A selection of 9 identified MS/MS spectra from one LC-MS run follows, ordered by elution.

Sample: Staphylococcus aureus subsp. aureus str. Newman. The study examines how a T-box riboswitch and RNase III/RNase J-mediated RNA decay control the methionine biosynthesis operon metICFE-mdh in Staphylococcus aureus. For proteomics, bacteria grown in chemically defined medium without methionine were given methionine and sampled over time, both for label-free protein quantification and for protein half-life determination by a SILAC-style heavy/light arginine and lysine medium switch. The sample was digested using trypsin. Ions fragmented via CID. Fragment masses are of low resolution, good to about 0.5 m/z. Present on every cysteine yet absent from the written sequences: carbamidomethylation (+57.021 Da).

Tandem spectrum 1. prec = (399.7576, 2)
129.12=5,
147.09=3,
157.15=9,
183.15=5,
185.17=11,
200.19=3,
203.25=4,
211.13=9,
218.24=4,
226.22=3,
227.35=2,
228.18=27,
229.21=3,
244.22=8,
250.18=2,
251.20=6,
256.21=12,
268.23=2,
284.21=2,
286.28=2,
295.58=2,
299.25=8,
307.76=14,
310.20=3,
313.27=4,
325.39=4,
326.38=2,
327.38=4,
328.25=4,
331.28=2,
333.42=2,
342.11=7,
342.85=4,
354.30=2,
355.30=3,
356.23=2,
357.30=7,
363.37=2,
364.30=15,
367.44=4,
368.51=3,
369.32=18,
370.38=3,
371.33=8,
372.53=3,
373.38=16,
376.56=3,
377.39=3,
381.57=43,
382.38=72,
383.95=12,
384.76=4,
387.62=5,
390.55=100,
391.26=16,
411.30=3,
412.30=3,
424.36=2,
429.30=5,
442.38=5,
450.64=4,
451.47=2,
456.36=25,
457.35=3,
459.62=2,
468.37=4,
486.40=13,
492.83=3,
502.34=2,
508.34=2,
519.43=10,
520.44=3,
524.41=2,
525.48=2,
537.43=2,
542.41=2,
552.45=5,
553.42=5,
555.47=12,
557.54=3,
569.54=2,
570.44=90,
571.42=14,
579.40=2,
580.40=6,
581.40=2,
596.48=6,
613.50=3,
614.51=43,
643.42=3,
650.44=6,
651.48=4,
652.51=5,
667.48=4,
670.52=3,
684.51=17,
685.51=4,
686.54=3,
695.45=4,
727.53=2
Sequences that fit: {"ALKELPK": "98%"}
Elemental formula: C37H67N9O10
Peaks accounted for: 244.22 is y2 +PK; 357.30 is y3 +L; 486.40 is y4 +E; 614.51 is y5 +K; 307.76 is y5^2; 364.30 is y6^2 +L; 185.17 is b2 +AL; 313.27 is b3 +K; 442.38 is b4 +E; 555.47 is b5 +L; 652.51 is b6 +P; 226.22 is y2-H2O; 468.37 is y4-H2O; 596.48 is y5-H2O; 424.36 is b4-H2O; 537.43 is b5-H2O; 157.15 is a2; 390.55 is p-H2O^2

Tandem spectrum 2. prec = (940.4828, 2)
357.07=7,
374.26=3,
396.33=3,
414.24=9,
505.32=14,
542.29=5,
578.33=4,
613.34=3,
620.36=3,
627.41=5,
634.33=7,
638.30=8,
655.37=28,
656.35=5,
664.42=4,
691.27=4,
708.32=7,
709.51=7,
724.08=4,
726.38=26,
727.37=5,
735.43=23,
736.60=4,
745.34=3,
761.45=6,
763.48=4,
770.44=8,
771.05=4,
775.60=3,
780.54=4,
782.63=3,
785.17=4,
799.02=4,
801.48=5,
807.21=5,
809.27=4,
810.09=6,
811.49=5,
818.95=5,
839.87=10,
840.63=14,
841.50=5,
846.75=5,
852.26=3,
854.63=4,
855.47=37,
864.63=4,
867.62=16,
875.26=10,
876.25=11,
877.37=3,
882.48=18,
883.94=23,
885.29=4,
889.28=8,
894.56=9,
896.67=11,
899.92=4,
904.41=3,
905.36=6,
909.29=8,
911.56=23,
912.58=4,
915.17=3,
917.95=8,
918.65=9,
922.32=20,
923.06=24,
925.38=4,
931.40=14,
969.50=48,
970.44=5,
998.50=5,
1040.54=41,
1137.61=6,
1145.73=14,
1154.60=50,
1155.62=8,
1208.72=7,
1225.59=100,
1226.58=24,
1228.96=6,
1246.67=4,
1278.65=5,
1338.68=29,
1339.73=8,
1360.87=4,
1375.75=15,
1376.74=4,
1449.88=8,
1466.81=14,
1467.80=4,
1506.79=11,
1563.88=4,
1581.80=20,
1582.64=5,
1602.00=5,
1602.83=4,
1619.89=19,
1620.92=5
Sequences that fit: {"IGKDQIANASFTEMLNK": "99%"}
Elemental formula: C81H134N22O27S | Protein's organism: Staphylococcus aureus
Peaks accounted for: 374.26 is y3 +LNK; 505.32 is y4 +M; 634.33 is y5 +E; 735.43 is y6 +T; 882.48 is y7 +F; 969.50 is y8 +S; 1040.54 is y9 +A; 1154.60 is y10 +N; 1225.59 is y11 +A; 613.34 is y11^2; 1338.68 is y12 +I; 1466.81 is y13 +Q; 1581.80 is y14 +D; 855.47 is y15^2 +K; 883.94 is y16^2 +G; 414.24 is b4; 542.29 is b5 +Q; 655.37 is b6 +I; 726.38 is b7 +A; 840.63 is b8 +N; 911.56 is b9 +A; 998.50 is b10 +S; 1145.73 is b11 +F; 1246.67 is b12 +T; 1375.75 is b13 +E; 1506.79 is b14 +M; 1619.89 is b15 +L; 867.62 is b16^2 +N; 1137.61 is y10-NH3; 1563.88 is y14-H2O; 396.33 is b4-H2O; 638.30 is b6-NH3; 709.51 is b7-NH3; 894.56 is b9-NH3; 627.41 is a6; 931.40 is p-H2O^2; 656.35 is b6 M+1; 727.37 is b7 M+1; 736.60 is y6 M+1; 841.50 is b8 M+1; 912.58 is b9 M+1; 970.44 is y8 M+1; 1155.62 is y10 M+1; 1226.58 is y11 M+1; 1339.73 is y12 M+1; 1376.74 is b13 M+1; 1467.80 is y13 M+1; 1582.64 is y14 M+1; 1620.92 is b15 M+1

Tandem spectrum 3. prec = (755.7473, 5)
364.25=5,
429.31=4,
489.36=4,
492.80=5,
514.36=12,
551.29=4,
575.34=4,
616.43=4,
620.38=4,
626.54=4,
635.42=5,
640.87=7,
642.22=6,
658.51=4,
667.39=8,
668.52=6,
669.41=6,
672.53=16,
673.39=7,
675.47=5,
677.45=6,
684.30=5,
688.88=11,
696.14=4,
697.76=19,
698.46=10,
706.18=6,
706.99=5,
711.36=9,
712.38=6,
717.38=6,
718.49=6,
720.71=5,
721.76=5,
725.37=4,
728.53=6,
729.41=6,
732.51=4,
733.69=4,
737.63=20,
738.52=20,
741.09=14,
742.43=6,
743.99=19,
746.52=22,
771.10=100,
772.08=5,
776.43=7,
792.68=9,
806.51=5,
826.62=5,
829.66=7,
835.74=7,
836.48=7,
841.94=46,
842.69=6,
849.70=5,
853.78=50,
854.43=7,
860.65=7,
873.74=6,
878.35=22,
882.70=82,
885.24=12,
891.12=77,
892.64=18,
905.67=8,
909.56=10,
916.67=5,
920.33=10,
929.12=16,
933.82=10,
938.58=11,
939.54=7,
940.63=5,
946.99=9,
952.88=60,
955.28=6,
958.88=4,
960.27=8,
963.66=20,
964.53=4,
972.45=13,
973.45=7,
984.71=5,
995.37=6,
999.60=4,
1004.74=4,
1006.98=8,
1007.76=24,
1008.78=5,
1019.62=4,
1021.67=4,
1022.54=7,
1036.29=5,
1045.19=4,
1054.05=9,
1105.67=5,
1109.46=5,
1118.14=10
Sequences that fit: {"TFDPTDDQGQFFDRGESYQPVIFYHDEHQKK": "99%"}
Elemental formula: C170H236N44O55 | Protein's organism: Staphylococcus aureus
Peaks accounted for: 669.41 is y5; 771.10 is y12^2; 841.94 is y20^3; 891.12 is y21^3 +F; 933.82 is y22^3 +Q; 952.88 is y23^3 +G; 364.25 is b3 +TFD; 920.33 is b8; 929.12 is b16^2; 972.45 is b17^2 +S; 1054.05 is b18^2 +Y; 1118.14 is b19^2 +Q

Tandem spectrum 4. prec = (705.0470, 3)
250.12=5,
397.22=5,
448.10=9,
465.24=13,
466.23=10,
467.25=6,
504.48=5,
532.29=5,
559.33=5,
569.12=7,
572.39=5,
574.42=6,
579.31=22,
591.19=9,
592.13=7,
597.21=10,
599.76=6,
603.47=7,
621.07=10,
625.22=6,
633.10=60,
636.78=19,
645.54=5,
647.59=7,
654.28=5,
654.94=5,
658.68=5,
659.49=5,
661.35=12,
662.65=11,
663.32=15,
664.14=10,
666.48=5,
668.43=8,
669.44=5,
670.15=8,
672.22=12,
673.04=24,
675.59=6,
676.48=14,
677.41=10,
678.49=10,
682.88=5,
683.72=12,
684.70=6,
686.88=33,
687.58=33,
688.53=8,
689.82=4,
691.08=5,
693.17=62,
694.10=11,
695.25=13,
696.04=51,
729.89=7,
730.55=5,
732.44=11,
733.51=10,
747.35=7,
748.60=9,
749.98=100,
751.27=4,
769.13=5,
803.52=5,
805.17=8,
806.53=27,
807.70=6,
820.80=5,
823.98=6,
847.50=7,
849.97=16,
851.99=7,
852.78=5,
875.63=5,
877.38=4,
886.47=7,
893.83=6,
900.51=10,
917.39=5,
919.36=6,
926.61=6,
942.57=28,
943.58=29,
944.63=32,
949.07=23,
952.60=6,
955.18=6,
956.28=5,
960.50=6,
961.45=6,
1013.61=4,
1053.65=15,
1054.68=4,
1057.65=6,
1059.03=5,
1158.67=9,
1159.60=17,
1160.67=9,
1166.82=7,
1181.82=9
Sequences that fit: {"ESPTSILIEAEESKIPEIK": "99%"}
Elemental formula: C93H157N21O34 | Protein's organism: Staphylococcus aureus
Peaks accounted for: 943.58 is y8; 572.39 is y10^2 +AE; 636.78 is y11^2 +E; 693.17 is y12^2 +I; 749.98 is y13^2 +L; 806.53 is y14^2 +I; 849.97 is y15^2 +S; 900.51 is y16^2 +T; 949.07 is y17^2 +P; 633.10 is y17^3; 597.21 is b6-H2O

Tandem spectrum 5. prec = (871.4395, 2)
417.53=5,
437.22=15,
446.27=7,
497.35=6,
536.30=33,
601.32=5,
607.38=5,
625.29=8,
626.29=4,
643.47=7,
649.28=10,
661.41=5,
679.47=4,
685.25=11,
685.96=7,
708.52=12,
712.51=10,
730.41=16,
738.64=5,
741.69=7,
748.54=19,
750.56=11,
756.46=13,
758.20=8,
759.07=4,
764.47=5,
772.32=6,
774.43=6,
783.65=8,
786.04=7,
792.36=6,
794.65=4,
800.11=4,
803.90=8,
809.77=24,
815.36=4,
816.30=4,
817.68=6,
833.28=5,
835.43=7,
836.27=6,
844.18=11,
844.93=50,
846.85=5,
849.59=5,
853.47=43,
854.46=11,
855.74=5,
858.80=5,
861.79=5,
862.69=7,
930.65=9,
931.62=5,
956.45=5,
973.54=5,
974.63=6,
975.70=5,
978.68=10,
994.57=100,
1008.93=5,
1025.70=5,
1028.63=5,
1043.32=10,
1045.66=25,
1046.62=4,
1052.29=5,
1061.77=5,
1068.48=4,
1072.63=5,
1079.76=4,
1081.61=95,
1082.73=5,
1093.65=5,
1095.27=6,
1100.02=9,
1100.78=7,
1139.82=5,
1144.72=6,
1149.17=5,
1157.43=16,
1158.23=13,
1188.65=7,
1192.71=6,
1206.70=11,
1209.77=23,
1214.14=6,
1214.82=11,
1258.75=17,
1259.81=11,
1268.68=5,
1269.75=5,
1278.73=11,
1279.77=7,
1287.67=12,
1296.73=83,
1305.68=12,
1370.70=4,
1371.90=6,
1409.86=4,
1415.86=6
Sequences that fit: {"ASSSISQSPFTIVFDR": "99%"}
Elemental formula: C77H120N20O26 | Protein's organism: Staphylococcus aureus
Peaks accounted for: 437.22 is y3 +FDR; 536.30 is y4 +V; 750.56 is y6 +TI; 994.57 is y8 +PF; 1081.61 is y9 +S; 1209.77 is y10 +Q; 1296.73 is y11 +S; 1409.86 is y12 +I; 446.27 is b5; 661.41 is b7 +SQ; 1093.65 is b11; 1206.70 is b12 +I; 1305.68 is b13 +V; 1192.71 is y10-NH3; 1278.73 is y11-H2O; 730.41 is b8-H2O; 1188.65 is b12-H2O; 1287.67 is b13-H2O; 649.28 is y5 or y11^2; 1082.73 is y9 M+1; 1279.77 is y11-H2O M+1

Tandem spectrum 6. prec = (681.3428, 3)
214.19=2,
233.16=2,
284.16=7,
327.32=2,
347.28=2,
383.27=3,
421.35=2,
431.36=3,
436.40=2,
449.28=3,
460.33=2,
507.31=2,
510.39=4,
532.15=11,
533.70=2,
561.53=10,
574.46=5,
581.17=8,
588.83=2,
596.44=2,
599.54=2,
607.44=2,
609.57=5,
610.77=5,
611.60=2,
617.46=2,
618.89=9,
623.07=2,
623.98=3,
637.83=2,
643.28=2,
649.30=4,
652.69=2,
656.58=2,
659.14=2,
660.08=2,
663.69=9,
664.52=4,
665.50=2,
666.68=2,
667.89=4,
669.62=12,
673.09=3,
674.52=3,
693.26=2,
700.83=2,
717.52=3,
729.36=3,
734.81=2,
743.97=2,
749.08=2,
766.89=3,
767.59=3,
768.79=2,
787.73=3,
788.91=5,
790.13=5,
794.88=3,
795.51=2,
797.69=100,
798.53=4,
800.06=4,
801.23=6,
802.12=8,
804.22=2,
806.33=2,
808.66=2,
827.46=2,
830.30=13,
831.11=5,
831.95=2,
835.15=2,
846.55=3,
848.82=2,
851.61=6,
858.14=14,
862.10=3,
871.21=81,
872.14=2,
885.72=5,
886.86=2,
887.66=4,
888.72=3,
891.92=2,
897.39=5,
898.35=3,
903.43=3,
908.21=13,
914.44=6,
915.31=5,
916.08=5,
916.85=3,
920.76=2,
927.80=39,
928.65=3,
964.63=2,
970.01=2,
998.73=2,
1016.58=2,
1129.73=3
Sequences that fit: {"STIFPNFIGHTFAVYDGR": "99%"}
Elemental formula: C96H136N24O26 | Protein's organism: Staphylococcus aureus
Peaks accounted for: 347.28 is y3 +DGR; 561.53 is y10^2; 797.69 is y14^2; 532.15 is y14^3; 871.21 is y15^2 +F; 581.17 is y15^3; 927.80 is y16^2 +I; 449.28 is b4; 284.16 is b3-H2O

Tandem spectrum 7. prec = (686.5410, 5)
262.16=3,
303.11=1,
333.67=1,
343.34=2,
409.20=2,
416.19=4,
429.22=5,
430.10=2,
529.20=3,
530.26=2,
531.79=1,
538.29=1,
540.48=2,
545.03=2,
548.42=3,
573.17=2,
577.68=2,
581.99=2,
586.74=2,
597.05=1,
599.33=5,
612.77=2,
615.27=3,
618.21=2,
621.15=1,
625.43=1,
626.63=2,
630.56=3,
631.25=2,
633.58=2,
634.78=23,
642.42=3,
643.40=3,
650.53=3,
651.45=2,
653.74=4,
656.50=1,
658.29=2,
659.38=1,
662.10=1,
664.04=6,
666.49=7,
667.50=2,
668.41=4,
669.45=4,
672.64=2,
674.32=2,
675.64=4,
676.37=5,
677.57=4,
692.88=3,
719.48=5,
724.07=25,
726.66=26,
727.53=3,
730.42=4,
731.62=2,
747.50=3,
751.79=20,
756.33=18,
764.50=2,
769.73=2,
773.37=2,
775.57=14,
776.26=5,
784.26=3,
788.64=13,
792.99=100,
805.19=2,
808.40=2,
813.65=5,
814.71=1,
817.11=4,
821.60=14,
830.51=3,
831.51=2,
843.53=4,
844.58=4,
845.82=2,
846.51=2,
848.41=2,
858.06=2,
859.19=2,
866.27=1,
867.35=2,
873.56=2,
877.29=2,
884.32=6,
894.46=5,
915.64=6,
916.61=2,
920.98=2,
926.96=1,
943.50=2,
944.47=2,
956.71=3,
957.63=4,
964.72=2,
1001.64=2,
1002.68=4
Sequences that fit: {"FNFELKDPNFTSEENMFKDVSDKPLIPAR": "99%"}
Elemental formula: C155H234N38O48S | Protein's organism: Staphylococcus aureus
Peaks accounted for: 666.49 is y6; 726.66 is y19^3; 775.57 is y20^3 +F; 262.16 is b2 +FN; 409.20 is b3 +F; 894.46 is b7; 667.50 is y6 M+1

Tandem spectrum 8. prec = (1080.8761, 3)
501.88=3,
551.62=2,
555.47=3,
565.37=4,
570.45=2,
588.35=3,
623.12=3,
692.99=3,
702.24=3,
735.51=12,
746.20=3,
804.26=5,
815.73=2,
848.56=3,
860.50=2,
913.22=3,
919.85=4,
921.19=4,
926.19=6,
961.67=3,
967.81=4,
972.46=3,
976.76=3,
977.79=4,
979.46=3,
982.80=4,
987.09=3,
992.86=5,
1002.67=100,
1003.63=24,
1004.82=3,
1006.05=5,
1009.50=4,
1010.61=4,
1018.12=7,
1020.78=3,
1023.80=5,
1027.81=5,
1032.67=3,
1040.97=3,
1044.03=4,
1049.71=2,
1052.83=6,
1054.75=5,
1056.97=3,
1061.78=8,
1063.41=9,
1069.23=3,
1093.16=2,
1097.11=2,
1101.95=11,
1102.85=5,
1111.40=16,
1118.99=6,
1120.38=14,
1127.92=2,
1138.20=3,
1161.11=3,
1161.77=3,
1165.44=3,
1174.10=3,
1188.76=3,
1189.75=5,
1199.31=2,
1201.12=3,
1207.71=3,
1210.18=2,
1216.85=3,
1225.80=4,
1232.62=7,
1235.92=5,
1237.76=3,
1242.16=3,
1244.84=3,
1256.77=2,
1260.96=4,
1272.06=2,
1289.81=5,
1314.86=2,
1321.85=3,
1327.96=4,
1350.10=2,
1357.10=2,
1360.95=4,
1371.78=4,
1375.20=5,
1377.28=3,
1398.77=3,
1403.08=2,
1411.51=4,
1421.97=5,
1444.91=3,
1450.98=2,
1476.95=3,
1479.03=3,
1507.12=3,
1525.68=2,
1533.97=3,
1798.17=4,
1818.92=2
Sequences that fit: {"DLGITNDVGYIVTKDDMTTSVPGIFAAGDVR": "99%"}
Elemental formula: C141H226N36O49S | Protein's organism: Staphylococcus aureus
Peaks accounted for: 588.35 is y6; 735.51 is y7 +F; 848.56 is y8 +I; 1002.67 is y10 +PG; 1101.95 is y11 +V; 1188.76 is y12 +S; 1289.81 is y13 +T; 1256.77 is y24^2; 1421.97 is y27^2 +TND; 1161.77 is b11; 1120.38 is b21^2; 570.45 is y6-H2O; 1111.40 is b21-H2O^2; 1003.63 is y10 M+1; 1102.85 is y11 M+1

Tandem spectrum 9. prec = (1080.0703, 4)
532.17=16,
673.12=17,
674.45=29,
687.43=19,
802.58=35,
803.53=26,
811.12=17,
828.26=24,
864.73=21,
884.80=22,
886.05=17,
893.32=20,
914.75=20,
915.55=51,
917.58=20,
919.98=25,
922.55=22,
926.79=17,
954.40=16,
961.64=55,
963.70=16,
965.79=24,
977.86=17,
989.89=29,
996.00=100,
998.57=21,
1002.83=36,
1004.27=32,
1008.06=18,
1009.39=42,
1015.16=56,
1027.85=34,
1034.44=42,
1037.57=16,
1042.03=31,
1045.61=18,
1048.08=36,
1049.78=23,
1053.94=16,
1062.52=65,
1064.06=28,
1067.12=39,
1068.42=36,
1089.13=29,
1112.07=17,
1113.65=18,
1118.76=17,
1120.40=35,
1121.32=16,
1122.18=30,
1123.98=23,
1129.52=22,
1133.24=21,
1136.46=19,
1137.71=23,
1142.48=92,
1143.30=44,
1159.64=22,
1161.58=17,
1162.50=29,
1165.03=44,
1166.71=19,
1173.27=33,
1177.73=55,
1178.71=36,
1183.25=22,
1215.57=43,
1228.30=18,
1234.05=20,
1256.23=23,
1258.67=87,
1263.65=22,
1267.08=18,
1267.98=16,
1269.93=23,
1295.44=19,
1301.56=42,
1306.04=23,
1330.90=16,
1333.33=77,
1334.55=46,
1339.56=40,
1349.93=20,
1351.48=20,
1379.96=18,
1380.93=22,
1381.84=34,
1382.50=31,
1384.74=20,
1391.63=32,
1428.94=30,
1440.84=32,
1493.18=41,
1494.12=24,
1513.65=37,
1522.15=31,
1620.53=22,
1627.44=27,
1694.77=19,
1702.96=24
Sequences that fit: {"YGLSNIVVHAPYIINIANTTKPETFNLGVDFLQQEIER": "90%"}
Elemental formula: C197H306N50O59 | Protein's organism: Staphylococcus aureus
Peaks accounted for: 674.45 is y5; 802.58 is y6 +Q; 915.55 is y7 +L; 1062.52 is y8 +F; 1177.73 is y9 +D; 1183.25 is y20^2; 926.79 is y24^3; 884.80 is b16^2; 1027.85 is b19^2 +ANT; 1142.48 is b21^2 +TK; 1306.04 is b24^2 +PET; 1493.18 is b27^2 +FNL; 1215.57 is b33^3; 1381.84 is b37^3; 1045.61 is y8-NH3; 1159.64 is y9-H2O; 1037.57 is b10-NH3; 919.98 is b17^2 or b25^3; 1178.71 is y9 M+1